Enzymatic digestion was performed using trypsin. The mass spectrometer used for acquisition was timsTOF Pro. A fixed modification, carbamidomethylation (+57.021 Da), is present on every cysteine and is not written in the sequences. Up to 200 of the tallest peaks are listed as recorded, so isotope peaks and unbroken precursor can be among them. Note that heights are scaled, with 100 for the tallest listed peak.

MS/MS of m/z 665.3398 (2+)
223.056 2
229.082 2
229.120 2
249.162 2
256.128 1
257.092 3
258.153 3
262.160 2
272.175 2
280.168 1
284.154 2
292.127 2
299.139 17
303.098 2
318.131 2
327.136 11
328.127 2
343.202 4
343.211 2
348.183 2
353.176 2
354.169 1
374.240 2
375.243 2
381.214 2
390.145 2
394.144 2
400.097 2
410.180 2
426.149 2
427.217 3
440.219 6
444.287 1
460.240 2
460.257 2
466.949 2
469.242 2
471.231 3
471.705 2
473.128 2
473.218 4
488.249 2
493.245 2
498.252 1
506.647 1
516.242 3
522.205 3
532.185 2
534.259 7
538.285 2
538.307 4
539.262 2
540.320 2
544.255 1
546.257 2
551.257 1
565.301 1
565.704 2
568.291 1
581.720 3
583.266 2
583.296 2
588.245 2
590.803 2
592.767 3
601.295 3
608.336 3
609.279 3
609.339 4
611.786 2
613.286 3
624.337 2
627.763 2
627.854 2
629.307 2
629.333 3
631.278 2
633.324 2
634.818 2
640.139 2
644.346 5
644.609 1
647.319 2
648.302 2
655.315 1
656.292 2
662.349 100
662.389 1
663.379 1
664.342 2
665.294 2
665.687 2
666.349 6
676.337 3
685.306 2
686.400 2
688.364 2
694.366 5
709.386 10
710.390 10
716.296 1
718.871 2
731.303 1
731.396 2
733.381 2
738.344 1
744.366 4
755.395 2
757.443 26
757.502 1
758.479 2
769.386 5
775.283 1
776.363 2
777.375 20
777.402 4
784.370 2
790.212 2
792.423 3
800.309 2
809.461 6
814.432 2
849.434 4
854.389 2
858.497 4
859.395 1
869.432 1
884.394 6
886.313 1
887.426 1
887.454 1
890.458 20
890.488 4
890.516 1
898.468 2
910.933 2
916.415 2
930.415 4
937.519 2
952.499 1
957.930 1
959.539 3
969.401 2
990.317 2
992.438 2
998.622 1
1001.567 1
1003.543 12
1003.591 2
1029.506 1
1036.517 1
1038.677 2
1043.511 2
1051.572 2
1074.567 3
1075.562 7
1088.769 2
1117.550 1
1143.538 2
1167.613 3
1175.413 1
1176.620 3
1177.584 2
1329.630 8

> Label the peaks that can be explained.
381.214 -> y3, 565.301 -> y5, 662.349 -> y6, 777.375 -> y7, 890.458 -> y8, 1003.543 -> y9, 327.136 -> b2, 440.219 -> b3, 644.346 -> y6-18, 299.139 -> a2, 229.120 -> int(LD), 256.128 -> int(PSA), 516.242 -> int(PPSAY)

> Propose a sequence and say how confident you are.
1) YYILDPPSAYK [near certain]